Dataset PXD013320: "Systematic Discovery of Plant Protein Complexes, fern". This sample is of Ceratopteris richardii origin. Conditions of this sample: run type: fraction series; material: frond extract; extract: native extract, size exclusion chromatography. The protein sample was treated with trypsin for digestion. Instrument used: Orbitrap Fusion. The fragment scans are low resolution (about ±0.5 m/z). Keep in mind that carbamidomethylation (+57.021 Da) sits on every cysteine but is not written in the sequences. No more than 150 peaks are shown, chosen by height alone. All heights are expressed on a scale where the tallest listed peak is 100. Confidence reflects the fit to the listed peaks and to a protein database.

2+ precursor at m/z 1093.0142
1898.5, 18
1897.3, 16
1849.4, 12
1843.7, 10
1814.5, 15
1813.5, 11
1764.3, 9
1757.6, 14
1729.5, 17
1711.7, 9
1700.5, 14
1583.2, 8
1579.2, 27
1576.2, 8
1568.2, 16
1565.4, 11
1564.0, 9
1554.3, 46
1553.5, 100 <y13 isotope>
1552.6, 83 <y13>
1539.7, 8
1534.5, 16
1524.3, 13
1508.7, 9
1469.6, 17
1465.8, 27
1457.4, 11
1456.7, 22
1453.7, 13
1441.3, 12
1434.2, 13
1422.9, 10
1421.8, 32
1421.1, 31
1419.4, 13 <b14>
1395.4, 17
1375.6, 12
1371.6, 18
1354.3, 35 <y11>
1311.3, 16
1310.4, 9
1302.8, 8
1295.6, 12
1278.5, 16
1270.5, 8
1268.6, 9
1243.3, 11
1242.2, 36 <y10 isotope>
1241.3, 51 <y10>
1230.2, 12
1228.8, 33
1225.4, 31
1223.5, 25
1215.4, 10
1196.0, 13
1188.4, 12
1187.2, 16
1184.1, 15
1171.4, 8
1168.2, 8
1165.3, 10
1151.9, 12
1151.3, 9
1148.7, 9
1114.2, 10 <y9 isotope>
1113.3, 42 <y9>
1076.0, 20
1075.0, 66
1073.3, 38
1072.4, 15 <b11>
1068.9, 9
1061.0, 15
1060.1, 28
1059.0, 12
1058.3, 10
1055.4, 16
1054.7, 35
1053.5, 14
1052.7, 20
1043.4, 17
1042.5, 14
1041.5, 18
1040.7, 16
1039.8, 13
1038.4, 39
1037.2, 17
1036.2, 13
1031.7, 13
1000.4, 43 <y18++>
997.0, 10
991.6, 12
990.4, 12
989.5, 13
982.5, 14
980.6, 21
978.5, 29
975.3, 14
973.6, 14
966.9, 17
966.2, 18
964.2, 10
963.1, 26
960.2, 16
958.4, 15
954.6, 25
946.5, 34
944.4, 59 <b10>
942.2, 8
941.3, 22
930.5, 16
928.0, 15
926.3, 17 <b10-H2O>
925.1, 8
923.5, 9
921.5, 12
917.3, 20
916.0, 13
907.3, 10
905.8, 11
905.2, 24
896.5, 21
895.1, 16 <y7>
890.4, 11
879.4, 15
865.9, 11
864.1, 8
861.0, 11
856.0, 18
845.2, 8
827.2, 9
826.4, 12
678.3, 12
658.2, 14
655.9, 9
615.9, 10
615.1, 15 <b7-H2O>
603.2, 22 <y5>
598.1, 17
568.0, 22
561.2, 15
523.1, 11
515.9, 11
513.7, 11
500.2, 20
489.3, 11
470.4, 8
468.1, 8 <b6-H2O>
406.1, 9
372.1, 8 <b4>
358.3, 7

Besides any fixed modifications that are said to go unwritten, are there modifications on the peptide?
No modifications to list.

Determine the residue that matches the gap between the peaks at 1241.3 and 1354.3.
The spacing of 113.0 matches leucine or isoleucine (L/I), whose residue mass is 113.1.

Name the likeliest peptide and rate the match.
- GQGEGGFPTIQAFEYGEEIR	very strong, 99%

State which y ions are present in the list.
y5, y7, y9, y10, y11, y13 and y18.

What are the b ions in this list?
b4, b10, b11 and b14.

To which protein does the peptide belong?
THAP4-like heme-binding domain-containing protein (KP509_20G052500, A0A8T2SFB9), residues 22 to 41.

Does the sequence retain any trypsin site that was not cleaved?
None.